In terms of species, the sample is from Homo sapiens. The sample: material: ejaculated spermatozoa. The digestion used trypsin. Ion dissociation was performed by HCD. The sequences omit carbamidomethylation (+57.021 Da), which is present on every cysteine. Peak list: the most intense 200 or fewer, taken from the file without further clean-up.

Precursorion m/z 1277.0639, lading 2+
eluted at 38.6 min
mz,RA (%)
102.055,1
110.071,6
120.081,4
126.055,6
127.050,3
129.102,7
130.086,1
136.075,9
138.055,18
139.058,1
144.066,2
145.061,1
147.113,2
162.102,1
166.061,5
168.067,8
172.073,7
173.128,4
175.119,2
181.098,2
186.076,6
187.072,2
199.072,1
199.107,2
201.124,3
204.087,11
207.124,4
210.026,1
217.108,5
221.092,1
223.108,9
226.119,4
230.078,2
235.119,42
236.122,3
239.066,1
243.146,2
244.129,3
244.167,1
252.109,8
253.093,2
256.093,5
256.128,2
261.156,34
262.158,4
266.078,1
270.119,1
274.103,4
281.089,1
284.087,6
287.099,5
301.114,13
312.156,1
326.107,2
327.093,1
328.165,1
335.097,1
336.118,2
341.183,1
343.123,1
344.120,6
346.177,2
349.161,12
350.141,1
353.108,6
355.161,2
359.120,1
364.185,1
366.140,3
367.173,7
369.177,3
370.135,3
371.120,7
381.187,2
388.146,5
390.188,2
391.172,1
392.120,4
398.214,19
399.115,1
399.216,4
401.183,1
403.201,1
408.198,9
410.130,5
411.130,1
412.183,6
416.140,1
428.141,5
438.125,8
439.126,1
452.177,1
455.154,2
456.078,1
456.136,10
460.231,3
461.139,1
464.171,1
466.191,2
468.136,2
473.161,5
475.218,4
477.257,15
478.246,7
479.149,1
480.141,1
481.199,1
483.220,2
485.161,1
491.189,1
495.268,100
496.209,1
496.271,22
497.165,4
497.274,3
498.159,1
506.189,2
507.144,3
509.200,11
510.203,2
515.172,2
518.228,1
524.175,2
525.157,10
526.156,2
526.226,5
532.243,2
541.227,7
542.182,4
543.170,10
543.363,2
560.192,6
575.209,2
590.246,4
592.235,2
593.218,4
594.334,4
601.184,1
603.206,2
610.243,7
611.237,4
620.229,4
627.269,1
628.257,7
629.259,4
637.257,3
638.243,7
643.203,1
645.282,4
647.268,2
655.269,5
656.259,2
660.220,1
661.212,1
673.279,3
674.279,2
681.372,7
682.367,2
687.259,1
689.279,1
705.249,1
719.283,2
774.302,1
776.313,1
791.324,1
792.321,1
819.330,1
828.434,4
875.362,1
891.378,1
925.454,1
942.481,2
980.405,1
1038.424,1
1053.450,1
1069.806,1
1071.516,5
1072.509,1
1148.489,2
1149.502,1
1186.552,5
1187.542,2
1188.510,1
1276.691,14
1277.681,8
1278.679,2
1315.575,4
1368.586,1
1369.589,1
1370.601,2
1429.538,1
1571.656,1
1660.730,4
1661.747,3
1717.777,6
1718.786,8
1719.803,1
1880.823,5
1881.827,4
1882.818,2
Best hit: GDNGESIYGPTFEDENFSVPHNK
Est. probability: 99%
Next best: none found
Theoretical neutral mass: 2552.1092 Da | Precursor error: +1.6 ppm | Explained intensity: 58% | Cleavages seen: 18 of 22 | Species: Homo sapiens
Peak identities: 102.055 imm(E) | 110.071 imm(H) | 120.081 imm(F) | 129.102 y1-H2O | 130.086 y1-NH3 | 136.075 imm(Y) | 145.061 a2 | 147.113 y1 | 172.073 int(NG) | 173.128 int(SI-CO) | 181.098 int(PT-H2O) | 187.072 int(GE) | 199.107 int(PT) | 201.124 int(SI) | 207.124 int(PH-CO) | 221.092 int(YG) | 230.078 int(DN) | 235.119 int(PH) | 236.122 int(PH)+i | 243.146 y2-H2O | 244.129 y2-NH3 | 252.109 int(HN) | 256.093 int(GES-H2O) | 256.128 int(GPT) | 261.156 y2 | 262.158 y2+i | 274.103 int(GES) | 287.099 b3 | 301.114 int(NGE) | 326.107 b4-H2O | 327.093 b4-NH3 | 328.165 int(PTF-H2O) | 344.120 b4 | 346.177 int(PTF) | 349.161 int(PHN) | 359.120 int(DEN) | 364.185 int(SIY) | 381.187 y3-NH3 | 388.146 int(NGES) | 398.214 y3 | 399.216 y3+i | 416.140 int(DNGE) | 455.154 b5-H2O | 456.136 b5-NH3 | 473.161 b5 | 475.218 int(PTFE) | 477.257 y4-H2O | 478.246 y4-NH3 | 495.268 y4 | 496.271 y4+i | 497.274 y4+2i | 506.189 int(DENF) | 542.182 b6-H2O | 543.170 b6-NH3 | 560.192 b6 | 590.246 int(PTFED) | 594.334 y5 | 645.282 a7 | 655.269 b7-H2O | 656.259 b7-NH3 | 673.279 b7 | 674.279 b7+i | 681.372 y6 | 719.283 int(PTFEDE) | 828.434 y7 | 875.362 b9-H2O | 925.454 y8-NH3 | 942.481 y8 | 1071.516 y9 | 1186.552 y10 | 1315.575 y11 | 1660.730 y14 | 1661.747 y14+i | 1717.777 y15 | 1718.786 y15+i | 1719.803 y15+2i | 1880.823 y16 | 1881.827 y16+i | 1882.818 y16+2i